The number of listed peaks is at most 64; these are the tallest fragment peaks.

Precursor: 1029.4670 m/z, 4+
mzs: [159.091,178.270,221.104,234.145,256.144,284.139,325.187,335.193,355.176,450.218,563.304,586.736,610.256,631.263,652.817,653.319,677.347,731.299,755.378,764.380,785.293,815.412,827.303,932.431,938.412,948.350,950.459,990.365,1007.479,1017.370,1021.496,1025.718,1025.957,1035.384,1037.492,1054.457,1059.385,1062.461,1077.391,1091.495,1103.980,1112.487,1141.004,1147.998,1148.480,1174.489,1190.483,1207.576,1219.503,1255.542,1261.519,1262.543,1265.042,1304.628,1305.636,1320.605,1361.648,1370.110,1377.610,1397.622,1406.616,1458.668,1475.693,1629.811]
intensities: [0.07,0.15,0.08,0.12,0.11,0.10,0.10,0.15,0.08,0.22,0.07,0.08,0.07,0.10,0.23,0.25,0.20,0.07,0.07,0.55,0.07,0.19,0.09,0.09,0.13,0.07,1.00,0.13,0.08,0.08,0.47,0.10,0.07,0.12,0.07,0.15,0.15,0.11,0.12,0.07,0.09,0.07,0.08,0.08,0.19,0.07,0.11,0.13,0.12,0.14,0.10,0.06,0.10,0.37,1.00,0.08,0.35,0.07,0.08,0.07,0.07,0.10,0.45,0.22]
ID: HMNADTDYSIAEAAFNK(cam)GETAMTINGPWAWSNIDTSK
Est. probability: 40%
Lower-ranked matches: HMNADTDYSIAE(cam)AAFNKGETAMTINGPWAWSNIDTSK, 20%; HMNADTDYSIAEAAFNKGE(cam)TAMTINGPWAWSNIDTSK, 15%
The peaks do not settle the modification site.
Precursor neutral mass: 4113.839 Da
What each peak is (best match): 234.15 y2, 256.14 internal PW-CO, 284.14 internal PW, 335.19 y3, 355.18 internal PWA, 450.22 y4, 563.30 y5, 610.26 b11++, 652.82 y11++, 653.32 y11++ isotope, 677.35 y6, 764.38 y7, 785.29 b7, 948.35 b8, 950.46 y8, 1017.37 b9-H2O, 1021.50 y9, 1035.38 b9, 1103.98 b20-NH3++, 1112.49 b20++, 1148.00 b21++, 1207.58 y10, 1219.50 b11, 1255.54 b23-NH3++, 1304.63 y11, 1361.65 y12, 1377.61 b25++, 1458.67 y13-NH3, 1475.69 y13

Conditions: Derived from Homo sapiens. Sample details: material: recombinant DNMT3A1 (1-427) in complex with H3Kc36me2 nucleosomes; treatment: EDC/sulfo-NHS cross-linking; extract: gel bands above DNMT3A1 1-427, tryptic digest. enzyme=trypsin. Instrument = Orbitrap Fusion Lumos.